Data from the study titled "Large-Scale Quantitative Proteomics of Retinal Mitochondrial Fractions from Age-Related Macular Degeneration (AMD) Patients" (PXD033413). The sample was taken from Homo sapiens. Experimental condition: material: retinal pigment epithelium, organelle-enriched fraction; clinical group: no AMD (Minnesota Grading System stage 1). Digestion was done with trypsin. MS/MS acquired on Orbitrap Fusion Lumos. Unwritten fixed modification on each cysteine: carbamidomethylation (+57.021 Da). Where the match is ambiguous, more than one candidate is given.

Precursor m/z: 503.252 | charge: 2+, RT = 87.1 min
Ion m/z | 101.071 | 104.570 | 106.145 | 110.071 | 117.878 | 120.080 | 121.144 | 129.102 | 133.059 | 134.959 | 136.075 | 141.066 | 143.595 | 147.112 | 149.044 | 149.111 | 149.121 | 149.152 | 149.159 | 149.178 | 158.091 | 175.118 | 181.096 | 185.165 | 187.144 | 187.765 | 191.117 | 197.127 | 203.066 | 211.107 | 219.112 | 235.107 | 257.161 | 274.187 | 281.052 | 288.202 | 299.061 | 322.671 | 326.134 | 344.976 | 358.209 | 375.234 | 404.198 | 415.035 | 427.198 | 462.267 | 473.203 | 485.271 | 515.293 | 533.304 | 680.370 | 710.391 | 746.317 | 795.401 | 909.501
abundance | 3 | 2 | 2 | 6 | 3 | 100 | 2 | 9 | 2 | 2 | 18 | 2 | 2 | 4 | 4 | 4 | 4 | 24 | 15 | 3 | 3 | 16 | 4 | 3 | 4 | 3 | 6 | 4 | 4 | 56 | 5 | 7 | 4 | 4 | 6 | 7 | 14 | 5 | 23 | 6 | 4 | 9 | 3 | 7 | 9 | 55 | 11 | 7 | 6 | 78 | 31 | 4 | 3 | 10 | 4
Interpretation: LN[Ammonia-loss]DFASTVR
Match probability: 75%
Ions assigned:
120.080 → immonium F
158.091 → y1-NH3
175.118 → y1
191.117 → int FA-CO
211.107 → b2
219.112 → int FA
257.161 → y2-NH3
274.187 → y2
326.134 → b3
358.209 → y3-NH3
375.234 → y3
462.267 → y4
473.203 → b4
515.293 → y5-H2O
533.304 → y5
680.370 → y6
795.401 → y7